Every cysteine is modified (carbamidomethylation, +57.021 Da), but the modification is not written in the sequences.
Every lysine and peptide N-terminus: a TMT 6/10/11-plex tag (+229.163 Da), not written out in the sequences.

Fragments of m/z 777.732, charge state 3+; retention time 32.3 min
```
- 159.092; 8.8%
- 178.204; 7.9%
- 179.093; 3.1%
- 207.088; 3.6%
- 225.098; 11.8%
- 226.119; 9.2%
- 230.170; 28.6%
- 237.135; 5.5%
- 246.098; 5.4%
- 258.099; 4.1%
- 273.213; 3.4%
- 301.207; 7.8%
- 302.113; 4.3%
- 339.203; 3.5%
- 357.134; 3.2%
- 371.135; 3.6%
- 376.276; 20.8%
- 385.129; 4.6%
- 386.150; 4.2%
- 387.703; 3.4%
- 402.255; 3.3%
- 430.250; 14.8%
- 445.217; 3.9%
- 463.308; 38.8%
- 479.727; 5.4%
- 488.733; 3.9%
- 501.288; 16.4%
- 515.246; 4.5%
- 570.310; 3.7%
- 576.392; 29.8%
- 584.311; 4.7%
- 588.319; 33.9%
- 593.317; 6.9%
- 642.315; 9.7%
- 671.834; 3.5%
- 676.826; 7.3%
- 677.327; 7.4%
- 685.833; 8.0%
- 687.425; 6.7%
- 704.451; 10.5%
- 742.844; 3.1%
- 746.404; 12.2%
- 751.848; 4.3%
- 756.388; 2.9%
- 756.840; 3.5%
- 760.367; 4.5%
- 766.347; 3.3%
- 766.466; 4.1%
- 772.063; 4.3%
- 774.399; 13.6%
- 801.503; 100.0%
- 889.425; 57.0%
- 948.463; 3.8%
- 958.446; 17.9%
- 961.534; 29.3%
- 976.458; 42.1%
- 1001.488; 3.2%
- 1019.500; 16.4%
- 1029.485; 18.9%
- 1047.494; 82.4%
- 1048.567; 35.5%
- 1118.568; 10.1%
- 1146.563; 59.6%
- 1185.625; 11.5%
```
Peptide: AEASWDSAVHSCPQLSK, probability 99%
Modifications: only the fixed ones | Elemental formula: C95[13C]8H161N25[15N]2O32S | Calculated mass: 2330.1731 Da | Share of listed intensity explained: 92% | Bonds covered: 16 of 16 | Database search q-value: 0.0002 | Source protein: Kinesin family member 13B (Kif13b, A0A286YCV9) | Residues: 1222-1238 | Protein's organism: Mus musculus | Measured neutral mass: 2330.174 Da
Assignments:
- 159.092: immonium W
- 207.088: internal HS-H2O
- 225.098: internal HS
- 226.119: internal PQ
- 230.170: tag ion
- 237.135: internal VH
- 273.213: a1
- 301.207: b1
- 302.113: internal WD
- 339.203: internal PQL
- 376.276: y1
- 385.129: internal HSC
- 386.150: internal CPQ
- 402.255: a2
- 430.250: b2
- 463.308: y2
- 501.288: b3
- 570.310: b4-H2O
- 576.392: y3
- 584.311: y8-H2O++
- 588.319: b4
- 593.317: y8++
- 642.315: b10++
- 676.826: b11-H2O++
- 677.327: b11-H2O++ M+1
- 685.833: b11++
- 687.425: y4-NH3
- 704.451: y4
- 746.404: a5
- 756.388: b5-H2O
- 756.840: b12-H2O++
- 772.063: p-NH3+++
- 774.399: b5
- 801.503: y5
- 889.425: b6
- 948.463: a7
- 958.446: b7-H2O
- 961.534: y6
- 976.458: b7
- 1019.500: a8
- 1029.485: b8-H2O
- 1047.494: b8
- 1048.567: y7
- 1118.568: a9
- 1146.563: b9
- 1185.625: y8

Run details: The sample originates from Mus musculus. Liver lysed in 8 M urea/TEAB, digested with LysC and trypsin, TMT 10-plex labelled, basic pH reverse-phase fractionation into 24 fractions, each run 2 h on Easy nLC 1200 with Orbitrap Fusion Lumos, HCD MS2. Conditions of this sample: run type: fraction series; material: liver; genotype: Hlcs floxed; time: 24 h fasted; tmt mix: eGFP-injected control and iCre-injected Hlcs liver knockout; fraction: 1. Digestion protease: trypsin. For these measurements the instrument was Orbitrap Fusion Lumos and fragmentation was done by HCD.